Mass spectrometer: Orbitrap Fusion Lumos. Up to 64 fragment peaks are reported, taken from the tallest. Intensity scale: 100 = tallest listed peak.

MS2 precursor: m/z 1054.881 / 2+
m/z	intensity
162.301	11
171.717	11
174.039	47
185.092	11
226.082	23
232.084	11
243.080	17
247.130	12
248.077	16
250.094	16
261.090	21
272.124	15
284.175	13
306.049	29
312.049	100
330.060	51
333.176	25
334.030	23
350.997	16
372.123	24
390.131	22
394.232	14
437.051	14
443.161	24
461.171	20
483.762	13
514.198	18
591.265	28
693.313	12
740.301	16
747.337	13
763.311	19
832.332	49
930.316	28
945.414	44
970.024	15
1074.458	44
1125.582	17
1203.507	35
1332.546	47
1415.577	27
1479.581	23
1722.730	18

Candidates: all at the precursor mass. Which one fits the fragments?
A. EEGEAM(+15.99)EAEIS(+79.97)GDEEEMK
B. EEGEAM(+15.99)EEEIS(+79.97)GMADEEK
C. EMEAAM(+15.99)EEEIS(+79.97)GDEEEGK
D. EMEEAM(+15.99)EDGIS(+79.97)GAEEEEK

C

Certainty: very strong
What each peak is: 243.08 = b2-H2O, 261.09 = b2, 272.12 = int. EAA, 333.18 = y3, 372.12 = b3-H2O, 390.13 = b3, 443.16 = b4-H2O, 461.17 = b4, 514.20 = b5-H2O, 591.27 = y5, 740.30 = y13-H3PO4^2, 763.31 = y7, 832.33 = y8-H3PO4, 930.32 = y8, 945.41 = y9-H3PO4, 1074.46 = y10-H3PO4, 1203.51 = y11-H3PO4, 1332.55 = y12-H3PO4, 1479.58 = y13-H3PO4